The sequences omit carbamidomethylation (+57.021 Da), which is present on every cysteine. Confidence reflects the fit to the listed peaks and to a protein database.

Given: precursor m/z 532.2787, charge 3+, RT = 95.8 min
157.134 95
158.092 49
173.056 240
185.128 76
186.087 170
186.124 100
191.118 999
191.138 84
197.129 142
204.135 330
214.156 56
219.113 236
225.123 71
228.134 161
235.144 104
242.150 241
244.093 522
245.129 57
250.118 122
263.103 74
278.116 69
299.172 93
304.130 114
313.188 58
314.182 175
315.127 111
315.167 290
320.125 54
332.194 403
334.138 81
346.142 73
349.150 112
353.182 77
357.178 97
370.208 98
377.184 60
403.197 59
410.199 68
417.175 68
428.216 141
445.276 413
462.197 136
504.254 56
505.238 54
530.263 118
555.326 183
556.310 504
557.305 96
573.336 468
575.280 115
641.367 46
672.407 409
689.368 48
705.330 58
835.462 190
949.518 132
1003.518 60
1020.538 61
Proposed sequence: AFDGALANYVQLQGK
Estimated confidence: 99%
Intensity explained: 81%
Bond coverage: 11 of 14
Stretches of unproven order: A1-F2, G4-A5, G14-K15
Interpreted peaks:
| m/z | ion |
|---|---|
| 157.134 | int(AL-CO) |
| 158.092 | int(AN-CO) |
| 173.056 | int(DG) |
| 185.128 | int(AL) |
| 186.087 | int(AN) |
| 186.124 | y2-H2O |
| 191.118 | a2 |
| 204.135 | y2 |
| 214.156 | int(QL-CO) |
| 219.113 | b2 |
| 228.134 | int(VQ) |
| 242.150 | int(QL) |
| 244.093 | int(DGA) |
| 250.118 | int(NY-CO) |
| 263.103 | int(FD) |
| 278.116 | int(NY) |
| 299.172 | int(LAN) |
| 313.188 | int(GALA) |
| 314.182 | y3-H2O |
| 315.167 | y3-NH3 |
| 320.125 | int(FDG) |
| 332.194 | y3 |
| 334.138 | b3 |
| 349.150 | int(ANY) |
| 357.178 | int(DGAL) |
| 370.208 | int(QLQ) |
| 377.184 | int(NYV) |
| 445.276 | y4 |
| 462.197 | b5 |
| 505.238 | int(NYVQ) |
| 556.310 | y5-NH3 |
| 573.336 | y5 |
| 575.280 | b6 |
| 672.407 | y6 |
| 835.462 | y7 |
| 949.518 | y8 |
| 1003.518 | y9-NH3 |
| 1020.538 | y9 |

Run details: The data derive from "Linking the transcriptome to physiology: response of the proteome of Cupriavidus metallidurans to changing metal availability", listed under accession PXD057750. Sampled organism(s): Cupriavidus metallidurans CH34. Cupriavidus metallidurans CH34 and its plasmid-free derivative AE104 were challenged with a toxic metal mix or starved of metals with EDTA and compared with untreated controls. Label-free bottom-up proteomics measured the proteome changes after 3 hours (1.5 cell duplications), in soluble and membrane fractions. Sample conditions: medium: Tris-buffered mineral salt medium with sodium gluconate. enzyme=trypsin. Fragment spectra were generated by HCD and measured on Orbitrap Exploris 480.